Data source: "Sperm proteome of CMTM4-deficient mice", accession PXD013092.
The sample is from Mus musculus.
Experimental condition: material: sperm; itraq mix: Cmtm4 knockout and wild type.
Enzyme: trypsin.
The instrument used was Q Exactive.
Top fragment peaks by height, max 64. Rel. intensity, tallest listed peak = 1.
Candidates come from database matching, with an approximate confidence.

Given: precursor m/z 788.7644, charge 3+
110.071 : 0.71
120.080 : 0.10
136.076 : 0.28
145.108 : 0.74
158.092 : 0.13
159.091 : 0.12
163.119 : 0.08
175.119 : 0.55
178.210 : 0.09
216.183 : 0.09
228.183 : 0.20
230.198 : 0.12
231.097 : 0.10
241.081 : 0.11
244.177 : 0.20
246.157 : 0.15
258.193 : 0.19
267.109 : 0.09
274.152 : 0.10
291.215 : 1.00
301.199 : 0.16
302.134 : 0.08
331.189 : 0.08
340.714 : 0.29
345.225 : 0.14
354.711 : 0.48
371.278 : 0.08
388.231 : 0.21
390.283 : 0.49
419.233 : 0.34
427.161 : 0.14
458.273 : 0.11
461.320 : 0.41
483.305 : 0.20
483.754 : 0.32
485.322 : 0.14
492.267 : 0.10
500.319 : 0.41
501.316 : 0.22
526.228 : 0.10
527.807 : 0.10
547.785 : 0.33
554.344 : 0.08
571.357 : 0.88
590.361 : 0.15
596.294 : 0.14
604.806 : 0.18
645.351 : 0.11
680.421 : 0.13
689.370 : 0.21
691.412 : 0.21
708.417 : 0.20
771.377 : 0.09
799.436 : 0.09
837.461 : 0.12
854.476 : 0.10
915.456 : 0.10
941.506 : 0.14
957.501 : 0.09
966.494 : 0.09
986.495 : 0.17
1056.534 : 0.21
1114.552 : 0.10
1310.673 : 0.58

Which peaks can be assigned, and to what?
* 175.119 = y(1)
* 915.456 = y(7)
* 986.495 = y(8)
* 1114.552 = y(9)
* 1310.673 = y(11)
* 244.177 = b(1)
* 485.322 = b(3)
* 645.351 = b(4)
* 527.807 = b(6) 2+
* 158.092 = y(1)-NH3
* 216.183 = a(1)
* 110.071 = imm. H
* 120.080 = imm. F
* 136.076 = imm. Y
* 145.108 = cleaved tag

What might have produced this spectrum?
#1 (itraq4)-VLQC(cam)HK(itraq4)PVQASYFETLR	0.99

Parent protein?
Diphosphoinositol polyphosphate phosphohydrolase 1 (Nudt3, Q9JI46), residues 128 to 144; number of other genes with the same peptide: 1.

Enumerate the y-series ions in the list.
y1, y7, y8, y9 and y11.